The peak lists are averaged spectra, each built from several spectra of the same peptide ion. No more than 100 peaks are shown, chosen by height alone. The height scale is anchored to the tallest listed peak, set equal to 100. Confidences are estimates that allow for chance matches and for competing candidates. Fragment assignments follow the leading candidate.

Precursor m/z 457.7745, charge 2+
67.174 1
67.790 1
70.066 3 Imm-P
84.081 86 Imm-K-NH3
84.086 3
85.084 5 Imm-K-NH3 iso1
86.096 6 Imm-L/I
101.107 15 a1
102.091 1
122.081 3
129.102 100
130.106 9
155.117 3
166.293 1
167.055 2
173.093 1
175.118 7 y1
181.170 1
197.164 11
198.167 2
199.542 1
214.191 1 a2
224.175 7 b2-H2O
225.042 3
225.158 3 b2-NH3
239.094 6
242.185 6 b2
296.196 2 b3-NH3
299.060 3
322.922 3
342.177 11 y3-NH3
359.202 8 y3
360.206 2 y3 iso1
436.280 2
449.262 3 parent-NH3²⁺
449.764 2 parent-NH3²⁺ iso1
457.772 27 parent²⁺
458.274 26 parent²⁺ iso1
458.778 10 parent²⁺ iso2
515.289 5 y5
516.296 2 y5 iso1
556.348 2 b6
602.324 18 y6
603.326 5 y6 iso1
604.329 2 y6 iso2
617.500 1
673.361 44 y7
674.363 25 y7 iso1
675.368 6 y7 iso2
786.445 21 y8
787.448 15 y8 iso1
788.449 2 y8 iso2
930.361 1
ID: KLASGVPSR 99%
Modified residues: none | Chemical formula: C39H71N13O12 | Theoretical neutral mass: 913.5345 Da | Bonds covered: 6 of 8 | Order not shown by the fragments: G5-V6, P7-S8

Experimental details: Fragmentation by HCD.